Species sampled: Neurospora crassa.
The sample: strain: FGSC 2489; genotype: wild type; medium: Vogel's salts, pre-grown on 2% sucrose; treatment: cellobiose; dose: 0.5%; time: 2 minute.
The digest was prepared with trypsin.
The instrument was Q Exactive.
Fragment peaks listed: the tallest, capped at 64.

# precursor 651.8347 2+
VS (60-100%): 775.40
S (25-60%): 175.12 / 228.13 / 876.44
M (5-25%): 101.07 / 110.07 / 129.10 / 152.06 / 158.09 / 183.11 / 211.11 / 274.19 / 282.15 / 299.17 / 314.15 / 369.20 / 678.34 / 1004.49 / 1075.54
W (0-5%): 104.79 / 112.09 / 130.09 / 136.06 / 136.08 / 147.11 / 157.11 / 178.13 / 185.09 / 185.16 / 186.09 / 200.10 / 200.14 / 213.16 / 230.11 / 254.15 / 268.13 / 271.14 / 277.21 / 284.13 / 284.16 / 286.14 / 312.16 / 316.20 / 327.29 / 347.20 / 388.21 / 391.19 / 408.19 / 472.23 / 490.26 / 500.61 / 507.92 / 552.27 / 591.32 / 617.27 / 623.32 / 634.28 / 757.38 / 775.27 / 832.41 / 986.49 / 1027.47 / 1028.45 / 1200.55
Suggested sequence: INAQTPSTVSER
Estimated probability: 0.99
PTMs: none; Calculated mass: 1301.6575 Da; Precursor error: -2.1 ppm; Protein: Pyruvate dehydrogenase X component (NCU00050, Q7RWS2); Species: Neurospora crassa; Precursor neutral mass: 1301.655 Da; Stretches of unproven order: I1-N2, S10-E11
Ion assignments: imm Q at 101.07, imm R-NH3 at 112.09, y1-H2O at 157.11, y1-NH3 at 158.09, y1 at 175.12, internal-PS at 185.09, internal-NA at 186.09, internal-AQ at 200.10, a2 at 200.14, b2-NH3 at 211.11, b2 at 228.13, internal-QT at 230.11, internal-TPS-H2O at 268.13, b3-NH3 at 282.15, internal-TPS at 286.14, b3 at 299.17, internal-NAQ at 314.15, y7++ at 388.21, y3 at 391.19, y4 at 490.26, y5 at 591.32, y6 at 678.34, y7-H2O at 757.38, y7 at 775.40, y8 at 876.44, y9-H2O at 986.49, y9 at 1004.49, y10 at 1075.54